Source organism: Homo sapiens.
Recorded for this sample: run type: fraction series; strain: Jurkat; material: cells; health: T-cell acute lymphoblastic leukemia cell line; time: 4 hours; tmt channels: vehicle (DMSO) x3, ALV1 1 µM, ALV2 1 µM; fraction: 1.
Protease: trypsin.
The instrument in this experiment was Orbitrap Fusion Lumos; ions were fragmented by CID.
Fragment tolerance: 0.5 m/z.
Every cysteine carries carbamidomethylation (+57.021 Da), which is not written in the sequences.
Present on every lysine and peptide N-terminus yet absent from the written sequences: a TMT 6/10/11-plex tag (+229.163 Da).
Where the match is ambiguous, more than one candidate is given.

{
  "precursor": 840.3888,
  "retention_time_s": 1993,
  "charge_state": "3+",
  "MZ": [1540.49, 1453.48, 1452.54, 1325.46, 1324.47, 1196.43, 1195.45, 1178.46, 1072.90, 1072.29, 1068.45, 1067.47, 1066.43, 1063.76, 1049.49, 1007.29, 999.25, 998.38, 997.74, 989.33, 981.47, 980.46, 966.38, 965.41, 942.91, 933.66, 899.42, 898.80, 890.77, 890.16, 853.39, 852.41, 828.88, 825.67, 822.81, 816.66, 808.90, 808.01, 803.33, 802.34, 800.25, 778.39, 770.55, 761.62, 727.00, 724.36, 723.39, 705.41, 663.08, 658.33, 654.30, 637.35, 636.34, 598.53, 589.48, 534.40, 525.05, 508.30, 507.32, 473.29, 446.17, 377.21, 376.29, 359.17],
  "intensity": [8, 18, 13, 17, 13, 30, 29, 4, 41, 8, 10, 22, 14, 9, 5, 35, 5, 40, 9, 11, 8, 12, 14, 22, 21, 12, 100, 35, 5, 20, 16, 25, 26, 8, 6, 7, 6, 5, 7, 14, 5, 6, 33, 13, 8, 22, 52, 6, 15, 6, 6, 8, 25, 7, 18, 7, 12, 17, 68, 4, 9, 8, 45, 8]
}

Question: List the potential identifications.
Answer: ESPDGSYTEEQSQESEMK
How sure: 99%

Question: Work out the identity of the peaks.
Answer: 359.17 b1; 376.29 y1; 377.21 y1 M+1; 446.17 b2; 507.32 y2; 508.30 y2 M+1; 534.40 y7 2+; 636.34 y3; 637.35 y3 M+1; 658.33 b4; 663.08 y9 2+ or b10 2+; 705.41 y4-H2O; 723.39 y4; 724.36 y4 M+1; 727.00 b11 2+; 770.55 b12 2+; 802.34 b6; 803.33 b6 M+1; 852.41 y5; 853.39 y5 M+1; 898.80 b14 2+; 933.66 b15-H2O 2+; 965.41 b7; 966.38 b7 M+1; 980.46 y6; 981.47 y6 M+1; 989.33 y15 2+; 998.38 b16-H2O 2+; 1007.29 b16 2+; 1066.43 b8; 1067.47 y7; 1068.45 y7 M+1; 1072.90 b17 2+; 1195.45 b9 or y8; 1324.47 b10 or y9; 1452.54 b11

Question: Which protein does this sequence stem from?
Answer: Formin-binding protein 1 (FNBP1, Q96RU3), residues 516 to 533.

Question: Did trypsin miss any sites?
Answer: There are none.

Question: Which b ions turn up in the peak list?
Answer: b1, b2, b4, b6, b7, b8, b11, b12, b14, b16 and b17.